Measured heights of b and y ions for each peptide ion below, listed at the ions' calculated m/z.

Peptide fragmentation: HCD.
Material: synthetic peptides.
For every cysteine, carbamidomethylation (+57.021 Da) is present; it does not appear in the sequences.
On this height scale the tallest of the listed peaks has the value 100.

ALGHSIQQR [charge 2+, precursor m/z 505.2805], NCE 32
175.119 11 y1
185.128 10 b2
242.150 5 b3
303.178 6 y2
379.209 11 b4
384.709 51 y6^2+
413.220 64 y7^2+
431.236 16 y3
466.241 8 b5
469.762 23 y8^2+
544.320 24 y4
579.325 2 b6
631.352 100 y5
707.383 3 b7
768.411 12 y6
825.433 49 y7
835.442 2 b8

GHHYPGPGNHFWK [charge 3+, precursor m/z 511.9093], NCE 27
147.113 51 y1
195.088 100 b2
309.163 14 y4^2+
325.146 26 b6^2+
332.147 33 b3
333.192 22 y2
366.185 6 y5^2+
373.672 9 b7^2+
402.183 12 b8^2+
443.222 58 y7^2+
459.204 7 b9^2+
471.733 8 y8^2+
480.261 15 y3
495.210 44 b4
520.259 64 y9^2+
527.734 15 b10^2+
601.268 31 b11^2+
601.791 59 y10^2+
617.319 13 y4
649.284 31 b6
670.320 67 y11^2+
694.308 16 b12^2+
731.362 11 y5
788.384 22 y6
885.437 32 y7
942.458 23 y8
1039.511 44 y9

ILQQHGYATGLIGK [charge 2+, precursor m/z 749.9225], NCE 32
147.113 20 y1
204.134 100 y2
227.175 19 b2
317.218 44 y3
355.234 20 b3
430.302 5 y4
483.293 7 b4
487.324 13 y5
508.780 14 y10^2+
535.275 15 b10^2+
572.809 3 y11^2+
588.372 16 y6
591.817 2 b11^2+
620.352 18 b5
636.838 12 y12^2+
659.409 15 y7
677.373 12 b6
693.380 26 y13^2+
822.472 10 y8
840.436 14 b7
879.493 49 y9
911.473 14 b8
1012.521 4 b9
1016.552 42 y10
1069.542 33 b10
1144.611 11 y11
1182.627 41 b11
1272.670 5 y12
1295.711 15 b12
1352.732 4 b13

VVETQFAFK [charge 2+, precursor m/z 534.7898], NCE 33
147.113 22 y1
199.144 37 b2
294.181 18 y2
328.187 3 b3
365.218 19 y3
512.287 24 y4
640.345 9 y5
741.393 39 y6
870.436 100 y7
969.504 23 y8

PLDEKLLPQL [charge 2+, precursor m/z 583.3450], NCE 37
132.102 27 y1
211.144 68 b2
260.160 19 y2
326.171 49 b3
357.213 100 y3
455.214 34 b4
470.297 14 y4
583.309 29 b5
696.393 37 b6
809.477 21 b7

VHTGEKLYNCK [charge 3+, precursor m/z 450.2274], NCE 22
147.113 3 y1
237.135 31 b2
307.143 2 y2
326.674 2 b6^2+
338.182 3 b3
349.171 7 y5^2+
383.216 6 b7^2+
413.218 2 y6^2+
421.186 6 y3
464.748 2 b8^2+
506.250 11 y8^2+
524.246 4 b5
556.774 100 y9^2+
584.250 16 y4
601.785 3 b10^2+
625.303 12 y10^2+
652.341 11 b6
697.334 5 y5
765.425 1 b7

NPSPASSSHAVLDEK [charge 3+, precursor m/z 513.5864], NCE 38
147.113 55 y1
212.103 70 b2
276.155 100 y2
299.135 8 b3
391.182 35 y3
406.219 17 y7^2+
449.735 13 y8^2+
493.251 14 y9^2+
504.266 34 y4
536.767 35 y10^2+
572.286 31 y11^2+
603.335 34 y5
620.812 20 y12^2+
641.289 1 b7
674.372 49 y6
811.431 17 y7
898.463 13 y8
985.495 13 y9
1072.527 23 y10
1143.564 13 y11

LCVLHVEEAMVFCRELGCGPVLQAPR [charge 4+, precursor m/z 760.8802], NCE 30
175.119 10 y1
272.172 12 y2
274.122 16 b2
312.170 4 b5^2+
343.209 25 y3
373.190 10 b3
390.740 25 y7^2+
419.251 10 y8^2+
471.267 67 y4
490.747 10 b8^2+
526.266 24 b9^2+
584.352 84 y5
591.786 8 b10^2+
623.333 20 b5
683.420 22 y6
722.402 16 b6
726.891 4 y13^2+
780.473 31 y7
806.906 24 y14^2+
837.494 20 y8
851.444 12 b7
852.415 14 y22^3+
880.440 100 y15^2+
923.783 8 b24^3+
929.974 47 y16^2+
937.442 16 b15^2+
976.476 10 y25^3+
980.487 18 b8
993.984 18 b16^2+
995.495 22 y17^2+
997.525 4 y9
1022.494 10 b17^2+
1031.013 8 y18^2+
1051.524 47 b9
1054.546 10 y10
1095.534 8 y19^2+
1102.510 12 b18^2+
1131.020 31 b19^2+
1160.056 4 y20^2+
1182.565 25 b10
1209.590 4 y21^2+
1281.633 8 b11

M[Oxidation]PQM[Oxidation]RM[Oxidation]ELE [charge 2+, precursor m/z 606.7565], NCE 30
148.060 44 y1
245.095 16 b2
261.145 24 y2
373.154 13 b3
412.167 6 b6^2+
476.688 58 b7^2+
484.712 14 y7^2+
533.239 100 y8^2+
676.291 4 b5
693.324 15 y5
840.359 28 y6
952.369 9 b7
968.418 14 y7
1065.470 15 y8